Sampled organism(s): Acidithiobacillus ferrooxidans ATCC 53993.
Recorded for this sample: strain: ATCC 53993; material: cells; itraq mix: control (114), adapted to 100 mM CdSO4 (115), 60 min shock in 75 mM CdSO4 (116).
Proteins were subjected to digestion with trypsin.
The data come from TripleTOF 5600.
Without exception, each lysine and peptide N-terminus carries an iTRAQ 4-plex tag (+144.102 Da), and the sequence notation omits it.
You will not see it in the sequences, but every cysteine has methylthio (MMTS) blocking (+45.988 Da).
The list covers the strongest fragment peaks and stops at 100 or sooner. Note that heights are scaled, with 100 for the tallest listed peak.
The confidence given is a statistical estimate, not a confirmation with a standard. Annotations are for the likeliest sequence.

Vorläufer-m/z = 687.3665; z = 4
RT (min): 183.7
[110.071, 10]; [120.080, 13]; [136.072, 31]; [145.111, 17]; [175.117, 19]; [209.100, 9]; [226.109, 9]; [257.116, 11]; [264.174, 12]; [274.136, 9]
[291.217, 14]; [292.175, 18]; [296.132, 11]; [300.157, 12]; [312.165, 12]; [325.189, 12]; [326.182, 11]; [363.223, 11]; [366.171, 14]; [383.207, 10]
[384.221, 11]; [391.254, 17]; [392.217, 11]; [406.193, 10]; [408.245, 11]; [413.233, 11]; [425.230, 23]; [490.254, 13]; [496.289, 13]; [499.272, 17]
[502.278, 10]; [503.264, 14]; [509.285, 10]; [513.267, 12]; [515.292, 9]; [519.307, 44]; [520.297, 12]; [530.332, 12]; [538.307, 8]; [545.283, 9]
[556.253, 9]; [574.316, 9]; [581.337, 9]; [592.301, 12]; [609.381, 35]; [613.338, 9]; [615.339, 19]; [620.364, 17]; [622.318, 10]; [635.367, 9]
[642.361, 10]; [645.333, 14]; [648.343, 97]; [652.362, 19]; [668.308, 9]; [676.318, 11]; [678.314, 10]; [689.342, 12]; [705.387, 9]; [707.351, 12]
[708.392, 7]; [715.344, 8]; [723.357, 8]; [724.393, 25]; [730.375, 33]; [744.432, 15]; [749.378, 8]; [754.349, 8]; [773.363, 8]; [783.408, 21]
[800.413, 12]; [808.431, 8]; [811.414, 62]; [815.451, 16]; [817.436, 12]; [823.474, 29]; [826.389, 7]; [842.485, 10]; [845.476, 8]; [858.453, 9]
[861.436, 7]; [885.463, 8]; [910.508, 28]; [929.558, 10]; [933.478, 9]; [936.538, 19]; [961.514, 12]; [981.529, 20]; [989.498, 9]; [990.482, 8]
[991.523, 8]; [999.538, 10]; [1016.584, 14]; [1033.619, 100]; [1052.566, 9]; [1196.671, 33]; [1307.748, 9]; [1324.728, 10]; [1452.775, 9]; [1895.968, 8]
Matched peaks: [(110.071, "imm(H)"), (120.080, "imm(F)"), (136.072, "imm(Y)"), (175.117, "y1"), (292.175, "b1"), (383.207, "y3"), (496.289, "y4"), (502.278, "b3-NH3"), (519.307, "b3"), (609.381, "y5"), (648.343, "b4"), (724.393, "y6"), (783.408, "a5"), (811.414, "b5"), (823.474, "y7"), (981.529, "b7"), (1016.584, "y9-NH3"), (1033.619, "y9"), (1052.566, "b8"), (1196.671, "y10"), (1324.728, "y11"), (1452.775, "y13")]
Plausible peptides:
- FVQEYVAAELGAQYPLVDLLAHR (99%)
Modified residues: only the fixed ones; Elemental formula: C125[13C]3H196N31[15N]O35; Theoretical neutral mass: 2745.4612 Da; Mass error: -8.8 ppm; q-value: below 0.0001; Species: Acidithiobacillus ferrooxidans; Measured neutral mass: 2745.437 Da; Order not shown by the fragments: V2-Q3, V6-A7, E9-L10, G11-A12, P15-L16, A21-H22